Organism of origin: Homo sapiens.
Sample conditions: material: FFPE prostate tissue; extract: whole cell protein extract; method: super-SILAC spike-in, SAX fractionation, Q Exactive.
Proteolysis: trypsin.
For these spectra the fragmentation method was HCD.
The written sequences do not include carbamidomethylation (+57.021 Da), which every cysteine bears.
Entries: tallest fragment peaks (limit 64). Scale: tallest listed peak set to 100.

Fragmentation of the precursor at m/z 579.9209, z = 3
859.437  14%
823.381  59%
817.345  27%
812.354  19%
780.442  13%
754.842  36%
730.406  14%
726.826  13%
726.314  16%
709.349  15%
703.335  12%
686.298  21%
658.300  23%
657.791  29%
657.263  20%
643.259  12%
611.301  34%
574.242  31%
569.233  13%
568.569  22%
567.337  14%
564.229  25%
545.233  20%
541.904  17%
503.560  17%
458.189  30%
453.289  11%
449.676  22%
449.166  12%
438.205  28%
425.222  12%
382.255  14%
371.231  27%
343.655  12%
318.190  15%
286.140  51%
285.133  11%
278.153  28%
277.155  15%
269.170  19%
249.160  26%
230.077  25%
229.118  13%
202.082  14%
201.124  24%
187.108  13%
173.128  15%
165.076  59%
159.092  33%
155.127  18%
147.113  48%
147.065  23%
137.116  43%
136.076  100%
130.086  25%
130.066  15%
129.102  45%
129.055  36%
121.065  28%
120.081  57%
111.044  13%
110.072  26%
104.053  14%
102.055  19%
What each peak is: 136.076 = immonium Y, 823.381 = y6, 120.081 = immonium F, 147.113 = y1, 129.102 = y1-H2O, 754.842 = y12^2, 611.301 = y4, 159.092 = immonium W, 574.242 = prec-NH3^3, 458.189 = b8^2, 278.153 = y2, 110.072 = immonium H, 130.086 = y1-NH3, 230.077 = b2, 564.229 = b10^2, 449.676 = b8-NH3^2, 657.263 = b11^2, 812.354 = y13^2, 503.560 = y12^3, 541.904 = y13^3, 104.053 = immonium M, 202.082 = a2, 425.222 = y3
ID: NDGHYRGDPN[Deamidated]WFMK
Confidence in the match: 99%
Modified residues: deamidation on N10
Monoisotopic mass: 1736.7365 Da
Error: +2.5 ppm
Intensity explained: 47%
Cleavages seen: 7 of 13
Source protein: Transgelin (TAGLN, Q01995)
Protein positions: 141-154
Organism: Homo sapiens
Residues whose order the peaks leave open: G3-D8, P9-N10